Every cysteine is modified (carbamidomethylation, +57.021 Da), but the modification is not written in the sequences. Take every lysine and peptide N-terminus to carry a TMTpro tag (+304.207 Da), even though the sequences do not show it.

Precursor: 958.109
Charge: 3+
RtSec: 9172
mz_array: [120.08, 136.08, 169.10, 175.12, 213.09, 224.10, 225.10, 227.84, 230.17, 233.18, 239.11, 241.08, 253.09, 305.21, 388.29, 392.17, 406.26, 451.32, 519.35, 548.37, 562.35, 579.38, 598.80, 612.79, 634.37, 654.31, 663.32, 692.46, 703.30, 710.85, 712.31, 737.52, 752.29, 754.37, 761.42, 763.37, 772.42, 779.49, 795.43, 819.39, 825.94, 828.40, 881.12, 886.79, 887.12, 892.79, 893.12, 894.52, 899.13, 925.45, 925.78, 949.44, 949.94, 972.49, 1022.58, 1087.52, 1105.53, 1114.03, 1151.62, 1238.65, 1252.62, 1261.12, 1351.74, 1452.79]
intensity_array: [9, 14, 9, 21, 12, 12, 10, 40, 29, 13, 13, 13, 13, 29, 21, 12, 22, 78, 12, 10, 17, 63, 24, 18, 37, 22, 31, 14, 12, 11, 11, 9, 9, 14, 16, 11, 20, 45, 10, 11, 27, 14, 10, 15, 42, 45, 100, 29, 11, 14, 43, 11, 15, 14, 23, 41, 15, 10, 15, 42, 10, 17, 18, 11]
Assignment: TLDS(+79.97)S(+79.97)AEDHTLSEQDSIQK [fairly high]; else TLDS(+79.97)SAEDHT(+79.97)LSEQDSIQK [very low]
Modified residues: phosphorylation on S4 and phosphorylation on S5; Monoisotopic mass: 2871.3073 Da; Organism: Homo sapiens
Identified fragments (top candidate): 451.32 y1; 579.38 y2; 692.46 y3; 779.49 y4; 894.52 y5; 1022.58 y6; 1151.62 y7; 1238.65 y8; 1351.74 y9; 1452.79 y10; 795.43 y11²⁺; 406.26 b1; 519.35 b2; 634.37 b3; 562.35 y2-NH3; 712.31 b10-H3PO4²⁺; 752.29 b10-H2O²⁺; 925.45 parent-H3PO4³⁺; 305.21 intact tag; 925.78 parent-H3PO4³⁺ isotope

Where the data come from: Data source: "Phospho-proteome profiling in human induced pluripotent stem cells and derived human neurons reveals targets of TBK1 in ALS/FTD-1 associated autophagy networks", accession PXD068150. Derived from Homo sapiens. Recorded for this sample: method: TMTpro 18-plex, Orbitrap HCD MS2. Proteins were subjected to digestion with trypsin. Fragmentation technique: HCD.